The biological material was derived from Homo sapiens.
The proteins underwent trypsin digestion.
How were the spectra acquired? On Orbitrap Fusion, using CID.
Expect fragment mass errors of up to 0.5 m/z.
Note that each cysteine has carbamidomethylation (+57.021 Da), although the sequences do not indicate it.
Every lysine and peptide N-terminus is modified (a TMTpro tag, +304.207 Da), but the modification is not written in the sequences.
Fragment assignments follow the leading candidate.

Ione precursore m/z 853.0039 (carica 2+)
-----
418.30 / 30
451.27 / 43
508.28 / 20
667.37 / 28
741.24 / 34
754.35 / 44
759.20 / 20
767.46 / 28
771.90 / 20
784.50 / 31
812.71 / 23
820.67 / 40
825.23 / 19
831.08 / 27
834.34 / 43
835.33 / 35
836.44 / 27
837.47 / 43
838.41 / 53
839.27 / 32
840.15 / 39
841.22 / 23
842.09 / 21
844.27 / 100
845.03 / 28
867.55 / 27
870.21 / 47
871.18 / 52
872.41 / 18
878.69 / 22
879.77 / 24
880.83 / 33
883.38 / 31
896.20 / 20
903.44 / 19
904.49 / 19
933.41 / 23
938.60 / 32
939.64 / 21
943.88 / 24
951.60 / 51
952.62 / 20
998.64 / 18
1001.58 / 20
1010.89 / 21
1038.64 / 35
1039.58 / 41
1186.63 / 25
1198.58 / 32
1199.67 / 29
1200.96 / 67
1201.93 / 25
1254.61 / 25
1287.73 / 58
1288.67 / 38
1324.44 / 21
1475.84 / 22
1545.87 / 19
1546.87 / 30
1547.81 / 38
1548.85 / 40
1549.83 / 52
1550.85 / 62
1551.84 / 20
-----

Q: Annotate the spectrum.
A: y1 +K at 451.27, y3 +SE at 667.37, y4 +S at 754.35, y5 +L at 867.55, y6 +A at 938.60, y7 +T at 1039.58, y8 +F at 1186.63, y9 +T at 1287.73, b1 +I at 418.30, b4 +TFT at 767.46, b5 +A at 838.41, b6 +L at 951.60, b7 +S at 1038.64, b9 +SE at 1254.61, precursor-H2O^2 at 844.27, b5 M+1 at 839.27, y6 M+1 at 939.64, b6 M+1 at 952.62, y9 M+1 at 1288.67

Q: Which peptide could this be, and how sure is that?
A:
1. ITFTALSSEK (almost certain, 99%)